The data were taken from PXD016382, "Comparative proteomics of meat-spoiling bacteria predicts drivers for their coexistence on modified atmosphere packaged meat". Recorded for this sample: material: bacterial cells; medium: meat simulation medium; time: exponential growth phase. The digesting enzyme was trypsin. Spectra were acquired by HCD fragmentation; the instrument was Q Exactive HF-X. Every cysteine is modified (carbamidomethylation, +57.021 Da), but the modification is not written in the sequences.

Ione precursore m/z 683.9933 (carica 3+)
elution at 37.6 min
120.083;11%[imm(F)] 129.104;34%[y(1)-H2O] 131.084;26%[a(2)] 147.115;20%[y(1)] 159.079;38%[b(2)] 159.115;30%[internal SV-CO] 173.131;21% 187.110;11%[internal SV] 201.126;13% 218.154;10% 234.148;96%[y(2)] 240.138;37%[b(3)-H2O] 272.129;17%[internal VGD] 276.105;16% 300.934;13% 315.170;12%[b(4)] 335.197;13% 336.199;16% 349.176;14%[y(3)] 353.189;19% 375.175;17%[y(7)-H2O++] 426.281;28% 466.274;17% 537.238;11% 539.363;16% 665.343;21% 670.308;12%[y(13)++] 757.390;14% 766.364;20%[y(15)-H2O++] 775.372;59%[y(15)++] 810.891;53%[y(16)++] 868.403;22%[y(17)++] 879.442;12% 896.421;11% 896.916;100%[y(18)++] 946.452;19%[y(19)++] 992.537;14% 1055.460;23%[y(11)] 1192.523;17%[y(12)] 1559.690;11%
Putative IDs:
1. ASVGDAPIFHGSGSTETSN(deam)SK, strong, 95%
Modified residues: deamidation on N19
Formula: C85H132N24O35
Intensity explained: 71%
Observed mass: 2048.958 Da
Order not fixed by the main ion series: A1-S2, P7-I8, G11-S18